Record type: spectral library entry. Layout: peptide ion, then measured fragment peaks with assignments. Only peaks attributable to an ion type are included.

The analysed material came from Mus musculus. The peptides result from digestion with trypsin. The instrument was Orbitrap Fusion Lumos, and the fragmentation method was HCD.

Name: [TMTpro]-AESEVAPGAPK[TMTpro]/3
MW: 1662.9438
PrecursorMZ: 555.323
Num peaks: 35
102.0552 32 E immonium
141.1025 19 int AP-CO
155.0818 333 int PG
169.0974 20 int AP
199.0718 23 int ES-H2O
217.0824 13 int ES
226.1191 312 int APG
274.6906 267 y2^2+
297.1563 23 int APGA
305.2151 57 whole tag
310.2092 27 y3^2+
323.1723 12 int PGAP
348.2574 17 a1
376.2525 79 b1
387.2464 109 y5^2+
451.3210 213 y1
477.3006 13 a2
505.2955 128 b2
548.3742 999 y2
564.3316 10 a3
574.3171 70 b3-H2O
592.3278 105 b3
619.4124 61 y3
676.4332 146 y4
693.3760 104 a4
703.3604 66 b4-H2O
721.3707 883 b4
773.4863 181 y5
792.4454 68 a5
802.4297 15 b5-H2O
820.4397 367 b5
863.4826 26 a6
873.4680 18 b6-H2O
891.4767 302 b6
1045.5530 11 b8
ID confidence: high